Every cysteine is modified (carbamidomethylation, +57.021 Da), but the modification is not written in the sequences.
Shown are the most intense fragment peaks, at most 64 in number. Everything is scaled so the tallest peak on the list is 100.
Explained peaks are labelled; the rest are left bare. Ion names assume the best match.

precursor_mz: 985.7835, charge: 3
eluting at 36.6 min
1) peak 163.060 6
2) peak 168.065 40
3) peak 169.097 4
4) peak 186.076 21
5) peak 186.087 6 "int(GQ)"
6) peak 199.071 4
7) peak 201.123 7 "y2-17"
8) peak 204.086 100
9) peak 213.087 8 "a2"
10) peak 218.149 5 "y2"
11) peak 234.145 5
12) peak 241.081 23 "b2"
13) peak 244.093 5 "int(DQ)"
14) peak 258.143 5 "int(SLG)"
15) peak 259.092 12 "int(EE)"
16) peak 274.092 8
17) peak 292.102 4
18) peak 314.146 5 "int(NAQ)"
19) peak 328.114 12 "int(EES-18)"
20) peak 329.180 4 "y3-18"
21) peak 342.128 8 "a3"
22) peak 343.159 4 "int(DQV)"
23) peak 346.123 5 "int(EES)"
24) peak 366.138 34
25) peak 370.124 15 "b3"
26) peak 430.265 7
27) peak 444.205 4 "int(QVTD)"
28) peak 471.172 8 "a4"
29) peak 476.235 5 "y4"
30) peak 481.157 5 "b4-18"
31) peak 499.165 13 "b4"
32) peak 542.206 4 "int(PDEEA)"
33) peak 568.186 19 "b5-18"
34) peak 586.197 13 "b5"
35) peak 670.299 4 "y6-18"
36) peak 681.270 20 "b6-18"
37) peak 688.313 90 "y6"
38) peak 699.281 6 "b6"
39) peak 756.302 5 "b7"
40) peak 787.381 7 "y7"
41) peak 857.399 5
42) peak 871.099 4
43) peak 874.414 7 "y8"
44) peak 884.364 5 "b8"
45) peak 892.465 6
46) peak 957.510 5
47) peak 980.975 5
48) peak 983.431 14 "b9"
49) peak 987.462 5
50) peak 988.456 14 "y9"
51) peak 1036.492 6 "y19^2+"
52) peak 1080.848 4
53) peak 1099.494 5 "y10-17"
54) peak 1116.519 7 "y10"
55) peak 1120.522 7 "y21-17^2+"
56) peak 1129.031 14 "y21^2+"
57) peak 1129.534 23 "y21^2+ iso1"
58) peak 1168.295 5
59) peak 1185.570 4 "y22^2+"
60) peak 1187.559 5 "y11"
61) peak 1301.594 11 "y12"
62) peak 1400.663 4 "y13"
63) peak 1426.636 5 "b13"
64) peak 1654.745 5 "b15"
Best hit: [-17.0265]-QEEESLGQVTDQVEVNAQNSVPDEEAK [99%]
Chemical formula: C121H191N33O53; Calculated monoisotopic mass: 2954.3265 Da; Precursor mass error: +0.7 ppm; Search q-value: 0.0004; Measured neutral mass: 2954.329 Da; Order not fixed by the main ion series: Q1-E2, T10-V13, P22-D23, A26-K27

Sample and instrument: Protein digestion was performed with trypsin. Method used for fragmentation: HCD.